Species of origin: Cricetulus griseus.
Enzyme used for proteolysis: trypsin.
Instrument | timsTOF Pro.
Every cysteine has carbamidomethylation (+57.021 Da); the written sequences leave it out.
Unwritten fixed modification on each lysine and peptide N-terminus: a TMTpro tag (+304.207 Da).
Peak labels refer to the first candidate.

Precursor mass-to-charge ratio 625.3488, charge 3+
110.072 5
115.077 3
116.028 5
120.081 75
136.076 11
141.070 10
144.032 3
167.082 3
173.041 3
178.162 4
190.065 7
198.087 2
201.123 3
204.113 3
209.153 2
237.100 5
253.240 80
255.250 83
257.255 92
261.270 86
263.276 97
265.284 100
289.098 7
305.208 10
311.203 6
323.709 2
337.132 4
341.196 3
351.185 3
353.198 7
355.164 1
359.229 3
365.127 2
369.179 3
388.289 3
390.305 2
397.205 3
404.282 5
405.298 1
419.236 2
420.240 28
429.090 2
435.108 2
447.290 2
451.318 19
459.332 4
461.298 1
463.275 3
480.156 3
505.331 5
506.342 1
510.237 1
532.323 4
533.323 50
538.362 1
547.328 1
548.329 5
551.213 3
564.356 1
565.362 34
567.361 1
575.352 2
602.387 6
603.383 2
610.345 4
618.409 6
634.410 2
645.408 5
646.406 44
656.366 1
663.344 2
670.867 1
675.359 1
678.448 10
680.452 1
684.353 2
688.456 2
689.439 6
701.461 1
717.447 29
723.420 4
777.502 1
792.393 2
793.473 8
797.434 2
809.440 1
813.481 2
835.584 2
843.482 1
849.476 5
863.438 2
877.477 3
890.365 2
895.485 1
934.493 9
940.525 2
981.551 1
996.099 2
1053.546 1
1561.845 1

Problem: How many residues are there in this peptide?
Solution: 11 residues in total.

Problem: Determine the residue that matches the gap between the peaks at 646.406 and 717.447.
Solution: The two peaks differ by 71.041; this matches alanine (A), residue mass 71.037.

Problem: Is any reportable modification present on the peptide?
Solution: The answer is no.

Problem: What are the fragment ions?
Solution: 451.318 y1+ | 565.362 y2+ | 678.448 y3+ | 793.473 y4+ | 420.240 b1+ | 533.323 b2+ | 646.406 b3+ | 717.447 b4+ | 877.477 b5+ | 934.493 b6+ | 548.329 y2-NH3+ | 505.331 a2+ | 618.409 a3+ | 849.476 a5+ | 289.098 int ACG | 365.127 int CGF | 480.156 int CGFD | 120.081 imm. F

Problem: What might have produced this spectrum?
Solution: DIIACGFDINK
Match confidence: 0.99

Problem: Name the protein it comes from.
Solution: Tryptophan--tRNA ligase, cytoplasmic (Wars1, A0A8C2MNR7), residues 225 to 235 (shared; other genes: 1).

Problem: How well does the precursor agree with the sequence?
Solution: From the calculated m/z, 625.3494, an error of -1.0 ppm follows.

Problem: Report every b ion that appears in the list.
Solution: b1, b2, b3, b4, b5 and b6.